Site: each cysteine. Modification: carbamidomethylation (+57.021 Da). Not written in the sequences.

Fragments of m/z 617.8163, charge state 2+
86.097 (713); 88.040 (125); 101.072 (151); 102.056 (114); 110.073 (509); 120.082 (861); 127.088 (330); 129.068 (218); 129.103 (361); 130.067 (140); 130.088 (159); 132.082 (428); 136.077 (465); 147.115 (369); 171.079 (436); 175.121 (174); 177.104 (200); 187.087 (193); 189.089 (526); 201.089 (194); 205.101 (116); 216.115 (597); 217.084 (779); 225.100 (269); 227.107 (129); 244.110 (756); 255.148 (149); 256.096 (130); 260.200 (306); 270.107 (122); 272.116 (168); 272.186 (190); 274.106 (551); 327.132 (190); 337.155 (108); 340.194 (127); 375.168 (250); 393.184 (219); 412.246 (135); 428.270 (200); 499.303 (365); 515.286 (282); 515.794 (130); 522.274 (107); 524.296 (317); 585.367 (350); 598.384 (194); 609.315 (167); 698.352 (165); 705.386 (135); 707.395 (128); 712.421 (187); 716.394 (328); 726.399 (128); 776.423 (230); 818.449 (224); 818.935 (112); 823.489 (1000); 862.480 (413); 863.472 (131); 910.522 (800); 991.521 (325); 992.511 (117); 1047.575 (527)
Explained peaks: 147.115 [y1], 585.367 [y5], 862.480 [y8], 991.521 [y9], 244.110 [b2], 129.103 [y1-H2O], 130.088 [y1-NH3], 216.115 [a2], 375.168 [internal GGYP], 86.097 [imm L/I], 102.056 [imm E], 136.077 [imm Y]
Peptide call: GWEGGYPEIVK (confidence 0.75)
Measured neutral mass: 1233.618 Da

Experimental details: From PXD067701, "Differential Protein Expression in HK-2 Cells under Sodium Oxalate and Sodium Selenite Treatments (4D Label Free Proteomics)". organism=Homo sapiens. Human proximal tubular HK-2 cells were exposed to sodium oxalate (with sodium selenite also studied) to investigate oxalate-induced injury and ferroptosis by label-free proteomics. These runs hold untreated HK-2 cells and sodium oxalate-treated cells, three replicates each. Recorded for this sample: strain: HK-2; material: cells; treatment: sodium oxalate. Protein digestion was performed with trypsin. Run on Q Exactive, fragmented with HCD.